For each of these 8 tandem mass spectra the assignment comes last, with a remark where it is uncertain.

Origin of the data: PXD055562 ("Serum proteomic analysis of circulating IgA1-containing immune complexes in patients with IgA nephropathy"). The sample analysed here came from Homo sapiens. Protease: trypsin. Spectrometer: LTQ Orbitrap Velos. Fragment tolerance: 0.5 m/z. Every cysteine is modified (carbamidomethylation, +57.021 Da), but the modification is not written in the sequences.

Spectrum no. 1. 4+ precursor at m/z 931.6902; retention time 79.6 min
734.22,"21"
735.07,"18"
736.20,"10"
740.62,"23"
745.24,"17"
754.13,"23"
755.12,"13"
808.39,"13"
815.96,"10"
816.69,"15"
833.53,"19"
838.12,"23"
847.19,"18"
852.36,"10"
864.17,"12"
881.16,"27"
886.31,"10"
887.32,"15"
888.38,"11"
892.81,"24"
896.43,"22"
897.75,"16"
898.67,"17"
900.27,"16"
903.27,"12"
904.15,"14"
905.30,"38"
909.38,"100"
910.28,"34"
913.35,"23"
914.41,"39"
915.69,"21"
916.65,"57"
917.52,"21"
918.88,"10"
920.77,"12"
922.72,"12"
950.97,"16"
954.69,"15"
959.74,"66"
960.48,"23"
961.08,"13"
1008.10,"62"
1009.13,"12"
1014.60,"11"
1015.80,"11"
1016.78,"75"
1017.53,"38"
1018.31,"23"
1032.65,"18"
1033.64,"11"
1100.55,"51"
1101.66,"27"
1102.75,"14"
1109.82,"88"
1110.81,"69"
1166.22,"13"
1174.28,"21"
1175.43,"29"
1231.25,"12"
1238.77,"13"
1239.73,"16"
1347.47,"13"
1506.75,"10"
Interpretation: YFAHSILTVSEEEWNTGQ[Deamidated]TYTCVVAHEALPNR
Conf.: weak, 45%
Close rivals: YFAHSILTVSEEEWNTGQTYTCVVAHEALPN[Deamidated]R (very weak, 30%); other (very weak, 25%)
The doubt is over which residue is modified.
Ion assignments under the best match:
- 754.13: b_13^2+
- 847.19: b_14^2+
- 904.15: b_15^2+
- 909.38: y_16^2+
- 954.69: b_16^2+
- 959.74: y_17^2+
- 1014.60: b_9-H2O
- 1016.78: y_18^2+
- 1032.65: b_9
- 1033.64: b_9 iso1
- 1109.82: y_19^2+
- 1174.28: y_20^2+
- 1238.77: y_21^2+
- 1506.75: b_13

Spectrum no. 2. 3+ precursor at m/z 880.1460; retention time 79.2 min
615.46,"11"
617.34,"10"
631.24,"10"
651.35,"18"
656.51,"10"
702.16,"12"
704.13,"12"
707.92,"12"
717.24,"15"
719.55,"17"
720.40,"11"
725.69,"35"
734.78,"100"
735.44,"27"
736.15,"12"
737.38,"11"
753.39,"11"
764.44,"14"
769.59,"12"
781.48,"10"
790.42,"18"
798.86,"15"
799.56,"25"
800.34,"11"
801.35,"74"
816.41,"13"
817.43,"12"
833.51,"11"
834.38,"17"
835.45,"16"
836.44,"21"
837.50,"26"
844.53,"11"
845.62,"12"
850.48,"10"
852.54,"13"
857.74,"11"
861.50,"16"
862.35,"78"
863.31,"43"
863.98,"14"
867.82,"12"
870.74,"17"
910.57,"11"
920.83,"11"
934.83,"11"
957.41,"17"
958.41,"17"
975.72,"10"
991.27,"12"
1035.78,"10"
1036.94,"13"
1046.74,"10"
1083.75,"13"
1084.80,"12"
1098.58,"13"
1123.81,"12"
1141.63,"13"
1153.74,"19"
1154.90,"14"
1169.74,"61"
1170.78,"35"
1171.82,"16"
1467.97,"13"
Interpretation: not identified

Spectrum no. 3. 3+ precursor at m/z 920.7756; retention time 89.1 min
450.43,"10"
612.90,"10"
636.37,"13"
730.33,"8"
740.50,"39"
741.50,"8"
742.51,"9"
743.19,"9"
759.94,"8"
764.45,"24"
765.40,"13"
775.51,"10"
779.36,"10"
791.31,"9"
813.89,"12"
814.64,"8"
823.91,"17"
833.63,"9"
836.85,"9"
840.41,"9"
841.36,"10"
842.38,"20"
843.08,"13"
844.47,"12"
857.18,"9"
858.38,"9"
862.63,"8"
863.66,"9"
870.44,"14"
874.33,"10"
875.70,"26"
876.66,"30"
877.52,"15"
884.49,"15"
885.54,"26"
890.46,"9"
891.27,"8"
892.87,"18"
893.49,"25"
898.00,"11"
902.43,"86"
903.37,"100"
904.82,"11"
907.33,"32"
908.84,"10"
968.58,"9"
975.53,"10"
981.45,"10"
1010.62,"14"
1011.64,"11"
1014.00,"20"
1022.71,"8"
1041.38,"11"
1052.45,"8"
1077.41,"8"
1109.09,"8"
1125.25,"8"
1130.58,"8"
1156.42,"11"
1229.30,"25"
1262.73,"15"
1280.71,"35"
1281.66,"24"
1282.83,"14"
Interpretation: ESATITCLVTGFSPADVFVQWM[Oxidation]QR as its M+1 isotope
Conf.: moderate, 75%
Close rivals: other (very weak, 25%)
Ion assignments:
- 450.43: y_3
- 612.90: y_9^2+
- 636.37: y_4
- 740.50: y_12^2+
- 764.45: y_5
- 765.40: y_5 iso1
- 813.89: y_13^2+
- 875.70: b_17^2+
- 876.66: b_8
- 877.52: b_8 iso1
- 975.53: b_9
- 1010.62: y_7
- 1011.64: y_7 iso1
- 1229.30: b_22^2+
- 1262.73: b_12-H2O
- 1280.71: b_12
- 1281.66: b_12 iso1

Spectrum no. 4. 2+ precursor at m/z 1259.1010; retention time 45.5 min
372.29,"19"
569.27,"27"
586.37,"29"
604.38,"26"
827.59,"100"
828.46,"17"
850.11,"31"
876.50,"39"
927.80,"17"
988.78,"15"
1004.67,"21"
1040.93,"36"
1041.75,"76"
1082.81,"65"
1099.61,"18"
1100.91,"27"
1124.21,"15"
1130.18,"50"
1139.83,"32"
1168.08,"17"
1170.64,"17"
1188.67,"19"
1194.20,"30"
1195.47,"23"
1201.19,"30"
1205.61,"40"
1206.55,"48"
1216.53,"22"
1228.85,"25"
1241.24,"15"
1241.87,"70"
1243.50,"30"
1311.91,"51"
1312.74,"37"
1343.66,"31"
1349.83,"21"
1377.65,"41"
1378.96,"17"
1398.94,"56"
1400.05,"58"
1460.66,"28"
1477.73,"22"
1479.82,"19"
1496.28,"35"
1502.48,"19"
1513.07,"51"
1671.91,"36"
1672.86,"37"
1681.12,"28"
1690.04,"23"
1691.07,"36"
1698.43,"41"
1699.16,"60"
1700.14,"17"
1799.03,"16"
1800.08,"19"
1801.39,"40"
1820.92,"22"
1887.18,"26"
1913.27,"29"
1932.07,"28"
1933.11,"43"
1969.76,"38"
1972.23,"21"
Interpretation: EEMSQLTGQNSGDVNVEIN[Deamidated]VAPGK
Conf.: weak, 60%
Close rivals: EEMSQLTGQNSGDVNVEINVAPGK as its M+1 isotope (very weak, 15%); EEMSQLTGQ[Deamidated]NSGDVNVEINVAPGK (very weak, 10%); EEMSQLTGQN[Deamidated]SGDVNVEINVAPGK (very weak, 5%)
Ion assignments under the best match:
- 372.29: y_4 or b_3-H2O
- 569.27: y_6-NH3
- 586.37: y_6
- 850.11: y_17^2+
- 876.50: b_8
- 927.80: y_9
- 1004.67: b_9
- 1041.75: y_10
- 1130.18: y_22^2+
- 1188.67: b_11-NH3
- 1205.61: b_11
- 1312.74: y_13
- 1377.65: b_13
- 1400.05: y_14
- 1671.91: b_16-H2O
- 1672.86: b_16-H2O iso1
- 1690.04: b_16
- 1699.16: y_17
- 1700.14: y_17 iso1
- 1913.27: y_19
- 1932.07: b_18

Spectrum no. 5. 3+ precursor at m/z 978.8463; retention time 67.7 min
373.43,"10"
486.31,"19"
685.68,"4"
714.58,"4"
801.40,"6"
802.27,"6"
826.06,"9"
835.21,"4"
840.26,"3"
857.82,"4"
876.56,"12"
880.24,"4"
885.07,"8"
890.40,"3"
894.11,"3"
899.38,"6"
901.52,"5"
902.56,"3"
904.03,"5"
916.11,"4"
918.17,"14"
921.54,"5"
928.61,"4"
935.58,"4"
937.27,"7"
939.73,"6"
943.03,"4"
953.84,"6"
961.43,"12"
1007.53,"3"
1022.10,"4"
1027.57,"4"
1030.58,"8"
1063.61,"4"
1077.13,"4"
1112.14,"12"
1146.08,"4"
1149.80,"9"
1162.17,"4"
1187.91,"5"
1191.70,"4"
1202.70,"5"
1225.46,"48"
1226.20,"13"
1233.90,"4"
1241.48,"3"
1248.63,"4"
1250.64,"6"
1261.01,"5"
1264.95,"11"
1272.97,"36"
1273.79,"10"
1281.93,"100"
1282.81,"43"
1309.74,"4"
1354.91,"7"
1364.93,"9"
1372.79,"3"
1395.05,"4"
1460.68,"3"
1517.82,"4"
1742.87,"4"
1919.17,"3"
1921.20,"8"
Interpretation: no confident match

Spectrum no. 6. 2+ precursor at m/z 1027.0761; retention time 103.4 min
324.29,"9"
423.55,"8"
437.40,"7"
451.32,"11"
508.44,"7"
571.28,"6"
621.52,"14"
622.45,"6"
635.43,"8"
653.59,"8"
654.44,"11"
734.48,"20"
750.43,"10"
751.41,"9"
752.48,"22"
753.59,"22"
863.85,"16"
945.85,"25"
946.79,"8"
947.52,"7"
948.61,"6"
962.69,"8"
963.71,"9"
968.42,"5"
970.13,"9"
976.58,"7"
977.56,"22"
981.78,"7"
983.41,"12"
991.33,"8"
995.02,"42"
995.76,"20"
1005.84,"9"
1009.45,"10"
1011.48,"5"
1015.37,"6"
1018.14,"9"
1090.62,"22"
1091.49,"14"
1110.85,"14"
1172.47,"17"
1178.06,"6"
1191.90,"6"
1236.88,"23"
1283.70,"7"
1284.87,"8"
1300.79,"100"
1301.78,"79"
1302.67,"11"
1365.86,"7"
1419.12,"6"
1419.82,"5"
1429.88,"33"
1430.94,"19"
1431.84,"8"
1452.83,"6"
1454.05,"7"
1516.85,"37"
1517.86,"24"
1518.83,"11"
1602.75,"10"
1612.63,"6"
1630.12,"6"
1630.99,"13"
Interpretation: VPLLLSEPINIIDALEM[Oxidation]R as its M+1 isotope
Conf.: moderate, 70%
Close rivals: VPLLLSEPIN[Deamidated]IIDALEM[Oxidation]R (very weak, 20%)
Either deamidation, or the instrument picked a heavier isotope.
Ion assignments under the best match:
- 423.55: b_4
- 451.32: y_3
- 508.44: a_5
- 635.43: y_5
- 734.48: b_7-H2O
- 750.43: y_6
- 752.48: b_7
- 962.69: b_9
- 976.58: y_8
- 1090.62: y_9
- 1091.49: y_9 iso1
- 1283.70: y_11-NH3
- 1284.87: b_12-H2O
- 1300.79: y_11
- 1301.78: y_11 iso1
- 1429.88: y_12
- 1430.94: y_12 iso1
- 1516.85: y_13
- 1517.86: y_13 iso1
- 1630.12: y_14

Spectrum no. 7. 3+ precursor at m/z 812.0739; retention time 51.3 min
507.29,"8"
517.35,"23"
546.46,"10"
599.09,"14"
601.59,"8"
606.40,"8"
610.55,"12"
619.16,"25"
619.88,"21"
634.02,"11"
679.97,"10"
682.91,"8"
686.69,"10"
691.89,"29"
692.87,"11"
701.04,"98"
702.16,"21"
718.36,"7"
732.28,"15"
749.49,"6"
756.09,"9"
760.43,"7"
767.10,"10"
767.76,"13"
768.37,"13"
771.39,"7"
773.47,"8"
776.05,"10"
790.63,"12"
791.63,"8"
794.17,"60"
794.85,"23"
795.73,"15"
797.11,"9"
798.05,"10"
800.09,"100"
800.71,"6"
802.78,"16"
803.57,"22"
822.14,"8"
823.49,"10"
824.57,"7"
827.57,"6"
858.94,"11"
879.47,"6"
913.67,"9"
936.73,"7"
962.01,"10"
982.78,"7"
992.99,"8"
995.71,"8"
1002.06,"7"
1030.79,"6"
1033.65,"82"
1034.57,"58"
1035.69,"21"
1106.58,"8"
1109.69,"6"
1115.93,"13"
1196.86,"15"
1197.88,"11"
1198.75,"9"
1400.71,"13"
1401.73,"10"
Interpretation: AQQIHSQTSQQYPLYDLDLGK as its M+1 isotope
Conf.: moderate, 65%
Close rivals: other (very weak, 35%)
Ion assignments:
- 517.35: y_9^2+
- 546.46: b_10-H2O^2+
- 599.09: y_10^2+
- 610.55: b_11-H2O^2+
- 691.89: b_12-H2O^2+
- 701.04: b_12^2+
- 749.49: b_13^2+
- 797.11: b_14-H2O^2+
- 823.49: y_7
- 824.57: y_7 iso1
- 1033.65: y_9
- 1034.57: y_9 iso1
- 1106.58: b_19-H2O^2+
- 1109.69: b_10
- 1115.93: b_19^2+
- 1196.86: y_10
- 1197.88: y_10 iso1
- 1400.71: b_12
- 1401.73: b_12 iso1

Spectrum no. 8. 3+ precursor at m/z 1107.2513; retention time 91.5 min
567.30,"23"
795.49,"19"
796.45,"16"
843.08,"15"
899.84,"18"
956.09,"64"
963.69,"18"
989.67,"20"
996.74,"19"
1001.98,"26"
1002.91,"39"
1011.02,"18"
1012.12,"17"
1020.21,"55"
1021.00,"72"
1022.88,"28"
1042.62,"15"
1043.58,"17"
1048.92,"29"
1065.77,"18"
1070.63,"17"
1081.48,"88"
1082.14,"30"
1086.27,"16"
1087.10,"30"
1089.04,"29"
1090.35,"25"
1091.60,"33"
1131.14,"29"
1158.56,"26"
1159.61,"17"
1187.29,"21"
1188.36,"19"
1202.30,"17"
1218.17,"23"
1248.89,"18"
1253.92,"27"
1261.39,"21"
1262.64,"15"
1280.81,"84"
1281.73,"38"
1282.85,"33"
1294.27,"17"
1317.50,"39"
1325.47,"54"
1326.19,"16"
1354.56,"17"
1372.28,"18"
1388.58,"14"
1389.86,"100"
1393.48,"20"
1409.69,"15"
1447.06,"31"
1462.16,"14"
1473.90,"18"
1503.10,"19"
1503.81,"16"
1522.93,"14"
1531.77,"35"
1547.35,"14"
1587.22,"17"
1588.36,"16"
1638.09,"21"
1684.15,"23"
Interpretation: WELLQQM[Oxidation]NVGTRPIN[Deamidated]LEPIFQGYIDSLK
Conf.: weak, 55%
Close rivals: WELLQQM[Oxidation]NVGTRPINLEPIFQGYIDSLK as its M+1 isotope (very weak, 15%); WELLQQM[Oxidation]N[Deamidated]VGTRPINLEPIFQGYIDSLK (very weak, 5%); WELLQQ[Deamidated]M[Oxidation]NVGTRPINLEPIFQGYIDSLK (very weak, 5%); other (very weak, 20%)
Ion assignments under the best match:
- 795.49: y_7
- 899.84: b_15^2+
- 956.09: b_16^2+
- 1002.91: y_17^2+
- 1021.00: b_17^2+
- 1070.63: y_9
- 1081.48: y_19^2+
- 1131.14: y_20^2+
- 1158.56: b_9
- 1159.61: b_9 iso1
- 1262.64: y_11-H2O
- 1280.81: y_11
- 1281.73: y_11 iso1
- 1325.47: y_23^2+
- 1389.86: y_24^2+
- 1409.69: y_12
- 1503.10: y_26^2+
- 1522.93: y_13
- 1587.22: b_27^2+